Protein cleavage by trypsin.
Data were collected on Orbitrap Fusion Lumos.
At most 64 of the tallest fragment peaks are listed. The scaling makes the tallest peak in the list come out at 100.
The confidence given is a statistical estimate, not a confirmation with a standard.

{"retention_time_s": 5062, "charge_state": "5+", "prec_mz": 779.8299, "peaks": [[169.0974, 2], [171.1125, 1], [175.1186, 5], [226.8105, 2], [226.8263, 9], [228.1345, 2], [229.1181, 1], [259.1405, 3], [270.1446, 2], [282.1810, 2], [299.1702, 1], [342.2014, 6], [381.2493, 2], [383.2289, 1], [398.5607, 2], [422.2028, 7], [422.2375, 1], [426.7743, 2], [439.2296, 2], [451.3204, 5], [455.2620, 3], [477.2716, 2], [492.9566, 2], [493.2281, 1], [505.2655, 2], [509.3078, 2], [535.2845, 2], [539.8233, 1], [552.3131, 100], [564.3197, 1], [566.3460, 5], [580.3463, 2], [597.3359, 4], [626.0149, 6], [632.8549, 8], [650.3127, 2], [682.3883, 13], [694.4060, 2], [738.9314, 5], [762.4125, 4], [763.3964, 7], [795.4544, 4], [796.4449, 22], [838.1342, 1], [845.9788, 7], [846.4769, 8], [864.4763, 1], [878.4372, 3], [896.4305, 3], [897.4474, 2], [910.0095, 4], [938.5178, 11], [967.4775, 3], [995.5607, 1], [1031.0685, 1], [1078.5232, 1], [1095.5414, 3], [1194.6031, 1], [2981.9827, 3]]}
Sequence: (tmtpro)-DK(tmtpro)PEDAVLDVQGIATVTPAIVQAC(cam)TQDK(tmtpro) (prob. 99%)
Elemental formula: C151[13C]21H287N37[15N]6O55S
Calculated monoisotopic mass: 3894.1230 Da
Cleavages seen: 14 of 27
Order not shown by the fragments: D1-K2, P3-E4, I13-C24
Matched peaks:
* 451.3204 = y1
* 566.3460 = y2
* 694.4060 = y3
* 795.4544 = y4
* 426.7743 = b2²⁺
* 539.8233 = b4²⁺
* 597.3359 = b5²⁺
* 632.8549 = b6²⁺
* 682.3883 = b7²⁺
* 738.9314 = b8²⁺
* 796.4449 = b9²⁺
* 845.9788 = b10²⁺
* 910.0095 = b11²⁺
* 938.5178 = b12²⁺
* 270.1446 = int(TPA)
* 282.1810 = int(PAI)
* 299.1702 = int(QGI)
* 381.2493 = int(PAIV)
* 383.2289 = int(TPAI)
* 509.3078 = int(PAIVQ)
* 580.3463 = int(PAIVQA)
* 846.4769 = b10²⁺ iso1